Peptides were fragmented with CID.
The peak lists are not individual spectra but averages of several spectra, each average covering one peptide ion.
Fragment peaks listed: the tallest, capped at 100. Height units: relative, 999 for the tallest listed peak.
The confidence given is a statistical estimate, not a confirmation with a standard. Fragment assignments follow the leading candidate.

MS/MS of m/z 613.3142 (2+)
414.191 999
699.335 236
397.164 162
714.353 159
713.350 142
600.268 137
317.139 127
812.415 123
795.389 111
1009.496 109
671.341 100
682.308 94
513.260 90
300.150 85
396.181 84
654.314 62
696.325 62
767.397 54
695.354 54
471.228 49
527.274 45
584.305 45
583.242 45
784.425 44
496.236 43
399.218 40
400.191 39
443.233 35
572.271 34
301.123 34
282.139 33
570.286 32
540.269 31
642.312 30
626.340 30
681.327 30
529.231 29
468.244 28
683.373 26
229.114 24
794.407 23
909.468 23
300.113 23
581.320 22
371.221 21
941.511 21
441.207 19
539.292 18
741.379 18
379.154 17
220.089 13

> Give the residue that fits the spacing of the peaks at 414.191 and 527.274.
The residue mass of leucine or isoleucine (L/I) is 113.084, which matches the gap of 113.083.

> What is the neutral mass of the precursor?
From (m/z − 1.00728) × 2 we get 1224.614 Da.

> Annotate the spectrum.
220.089 is y2 | 229.114 is b2 | 282.139 is b3-H2O | 300.113 is y3-NH3 | 300.150 is b3 | 301.123 is internal NW | 317.139 is y3 | 371.221 is a4 | 396.181 is y4-H2O | 397.164 is y4-NH3 | 399.218 is b4 | 400.191 is internal VNW | 414.191 is y4 | 471.228 is internal AVNW | 496.236 is b5-NH3 | 513.260 is b5 | 527.274 is y5 | 671.341 is a6 | 681.327 is b6-H2O | 682.308 is b6-NH3 | 696.325 is y6-NH3 | 699.335 is b6 | 713.350 is y6 | 784.425 is a7 | 794.407 is b7-H2O | 795.389 is b7-NH3 | 812.415 is b7 | 909.468 is b8

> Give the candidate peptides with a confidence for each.
VEAVNWIPPSN 99%

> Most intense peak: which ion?
The ion at m/z 414.191 is y4, corresponding to the last 4 residues (PPSN), charge 1+.